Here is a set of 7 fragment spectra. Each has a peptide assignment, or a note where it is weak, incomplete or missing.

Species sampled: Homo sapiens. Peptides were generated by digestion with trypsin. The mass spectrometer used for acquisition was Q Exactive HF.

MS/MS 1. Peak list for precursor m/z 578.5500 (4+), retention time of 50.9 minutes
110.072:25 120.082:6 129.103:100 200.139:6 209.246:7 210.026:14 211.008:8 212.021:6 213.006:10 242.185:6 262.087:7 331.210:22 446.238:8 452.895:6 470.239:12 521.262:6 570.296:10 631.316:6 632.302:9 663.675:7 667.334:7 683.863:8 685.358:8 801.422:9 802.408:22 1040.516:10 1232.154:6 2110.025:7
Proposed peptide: IKPDGSSLM[+15.9949]NIVTHGIGEN[+0.9840]GVR (prob. 0.85)
Chemical formula: C97H163N29O34S
Monoisotopic mass: 2310.1638 Da
Cleavages seen: 10 of 21
Protein: Low-density lipoprotein receptor-related protein 2 (LRP2, P98164)
Observed mass: 2310.171 Da
Assignments: y3 = 331.210; y4 = 446.238; y6 = 632.302; y8 = 802.408; y9++ = 470.239; y10 = 1040.516; y11++ = 570.296; y13++ = 683.863; b2 = 242.185; b7 = 685.358; b10-H2O++ = 521.262; int(M[+15.9949]N) = 262.087; H immonium = 110.072

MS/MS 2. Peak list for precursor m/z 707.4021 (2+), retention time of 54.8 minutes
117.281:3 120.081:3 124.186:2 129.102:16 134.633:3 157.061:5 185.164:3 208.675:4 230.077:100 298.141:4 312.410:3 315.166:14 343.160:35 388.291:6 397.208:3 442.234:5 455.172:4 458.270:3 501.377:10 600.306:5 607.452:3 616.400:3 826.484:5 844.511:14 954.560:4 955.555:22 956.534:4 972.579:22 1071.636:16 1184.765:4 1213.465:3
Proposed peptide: N[+0.9840]NLVQEVDLKLK (prob. 0.55) or NN[+0.9840]LVQEVDLKLK (prob. 0.40)
The fragments leave the site open.
Protein: Low-density lipoprotein receptor-related protein 2 (LRP2, P98164)
Observed mass: 1412.790 Da
Assignments under the best match: y3 = 388.291; y4 = 501.377; y5 = 616.400; y7 = 844.511; y8 = 972.579; y9 = 1071.636; b2 = 230.077; b3 = 343.160; b4 = 442.234; y1-H2O = 129.102; y8-H2O = 954.560; y8-NH3 = 955.555; a3 = 315.166

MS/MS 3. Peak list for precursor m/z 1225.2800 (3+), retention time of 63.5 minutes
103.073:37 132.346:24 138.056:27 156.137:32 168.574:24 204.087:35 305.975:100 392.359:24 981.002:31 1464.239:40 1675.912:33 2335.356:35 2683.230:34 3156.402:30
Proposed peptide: NYGSPINPSEIVPETNPTSPAADGTQVTKWNLFK at M+1 (prob. 0.55)
Observed mass: 3672.818 Da (M+1 peak)
Assignments: y15 = 1675.912; y18++ = 981.002; y27++ = 1464.239

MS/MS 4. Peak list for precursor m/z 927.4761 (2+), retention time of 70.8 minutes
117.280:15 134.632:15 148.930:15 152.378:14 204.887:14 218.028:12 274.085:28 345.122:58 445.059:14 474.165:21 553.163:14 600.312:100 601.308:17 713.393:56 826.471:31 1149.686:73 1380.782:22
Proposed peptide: [+42.0106]-C[+57.0215]AAEGSSPLLLLPDNVR (prob. 0.40)
Observed mass: 1852.938 Da
Assignments: y5 = 600.312; y6 = 713.393; y7 = 826.471; y10 = 1149.686; y13 = 1380.782; b2 = 274.085; b3 = 345.122; b4 = 474.165

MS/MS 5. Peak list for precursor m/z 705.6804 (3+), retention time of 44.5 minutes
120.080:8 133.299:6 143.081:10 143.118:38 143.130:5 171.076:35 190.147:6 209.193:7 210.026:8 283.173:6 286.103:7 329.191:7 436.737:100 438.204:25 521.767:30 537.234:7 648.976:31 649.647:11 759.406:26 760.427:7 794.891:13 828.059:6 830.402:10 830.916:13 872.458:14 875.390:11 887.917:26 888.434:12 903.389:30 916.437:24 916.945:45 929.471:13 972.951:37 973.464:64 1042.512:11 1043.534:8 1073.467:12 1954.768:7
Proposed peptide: GLP[+15.9949]GDAGREGFP[+15.9949]GP[+15.9949]P[+15.9949]GFIGPR (prob. 0.75)
Observed mass: 2114.019 Da
Assignments: y3 = 329.191; y7 = 759.406; y8 = 872.458; y8++ = 436.737; y9 = 929.471; y10 = 1042.512; y10++ = 521.767; y15++ = 794.891; y16++ = 830.402; y17++ = 887.917; y18++ = 916.437; y19++ = 972.951; y19+++ = 648.976; b5-H2O = 438.204; a2 = 143.118; int(P[+15.9949]G-CO) = 143.081; int(P[+15.9949]G) = 171.076; int(P[+15.9949]GD) = 286.103; F immonium = 120.080; y18++ M+1 = 916.945

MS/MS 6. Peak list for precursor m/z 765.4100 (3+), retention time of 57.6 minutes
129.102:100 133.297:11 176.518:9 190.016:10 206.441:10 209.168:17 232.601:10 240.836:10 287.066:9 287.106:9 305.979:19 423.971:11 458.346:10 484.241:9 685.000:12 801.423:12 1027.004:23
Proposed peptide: KKIHNANPELTDGQIQAM[+15.9949]LR at M+1 (prob. 0.30) or KKIHNANP[+15.9949]ELTDGQIQAMLR at M+1 (prob. 0.10)
The fragments leave the site open.
Observed mass: 2293.208 Da (M+1 peak)
Assignments under the best match: b2++ = 129.102

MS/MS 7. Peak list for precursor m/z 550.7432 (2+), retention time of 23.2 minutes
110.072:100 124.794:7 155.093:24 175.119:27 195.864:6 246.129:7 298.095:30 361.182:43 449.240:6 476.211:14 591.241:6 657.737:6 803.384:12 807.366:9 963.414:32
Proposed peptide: HC[+57.0215]IVDN[+0.9840]GER (prob. 0.98)
Chemical formula: C43H69N15O17S
Monoisotopic mass: 1099.4717 Da
Cleavages seen: 6 of 8
Protein: Low-density lipoprotein receptor-related protein 2 (LRP2, P98164)
Observed mass: 1099.472 Da
Assignments: y1 = 175.119; y3 = 361.182; y4 = 476.211; y5 = 591.241; y7 = 803.384; y8 = 963.414; b2 = 298.095; H immonium = 110.072